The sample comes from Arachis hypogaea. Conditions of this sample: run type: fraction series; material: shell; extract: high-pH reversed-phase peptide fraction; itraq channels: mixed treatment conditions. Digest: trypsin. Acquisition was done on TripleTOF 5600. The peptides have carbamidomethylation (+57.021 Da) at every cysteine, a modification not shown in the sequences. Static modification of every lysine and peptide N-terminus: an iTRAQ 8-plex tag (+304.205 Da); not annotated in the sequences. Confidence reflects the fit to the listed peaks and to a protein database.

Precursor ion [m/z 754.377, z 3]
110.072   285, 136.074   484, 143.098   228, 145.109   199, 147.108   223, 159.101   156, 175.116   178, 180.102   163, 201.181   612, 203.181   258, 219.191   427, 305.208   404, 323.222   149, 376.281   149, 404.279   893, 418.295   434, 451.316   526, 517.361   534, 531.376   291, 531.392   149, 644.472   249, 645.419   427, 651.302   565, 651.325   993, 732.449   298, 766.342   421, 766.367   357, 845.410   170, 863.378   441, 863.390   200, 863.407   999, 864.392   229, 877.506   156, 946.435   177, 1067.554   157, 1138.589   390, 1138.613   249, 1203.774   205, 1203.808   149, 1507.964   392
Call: VLQSYN[Deamidated]GAIM[Oxidation]PN[Deamidated]GGQSFR
Estimated confidence: 0.95
Modified residues: deamidation on N6, oxidation on M10 and deamidation on N12
Bonds covered: 10 of 17
Precursor neutral mass: 2260.109 Da
Residues the ladder does not order: Y5-G7, I9-M10, G13-F17
Annotated peaks:
110.072   285 = ?, 136.074   484 = imm Y, 143.098   228 = ?, 145.109   199 = ?, 147.108   223 = ?, 159.101   156 = ?, 175.116   178 = y1, 180.102   163 = ?, 201.181   612 = ?, 203.181   258 = ?, 219.191   427 = ?, 305.208   404 = intact tag, 323.222   149 = ?, 376.281   149 = a1, 404.279   893 = b1, 418.295   434 = ?, 451.316   526 = ?, 517.361   534 = b2, 531.376   291 = ?, 531.392   149 = ?, 644.472   249 = ?, 645.419   427 = b3, 651.302   565 = ?, 651.325   993 = y6, 732.449   298 = b4, 766.342   421 = y7, 766.367   357 = ?, 845.410   170 = ?, 863.378   441 = ?, 863.390   200 = ?, 863.407   999 = y8, 864.392   229 = ?, 877.506   156 = b5-H2O, 946.435   177 = y9-CH4SO, 1067.554   157 = b7, 1138.589   390 = ?, 1138.613   249 = b8, 1203.774   205 = ?, 1203.808   149 = ?, 1507.964   392 = ?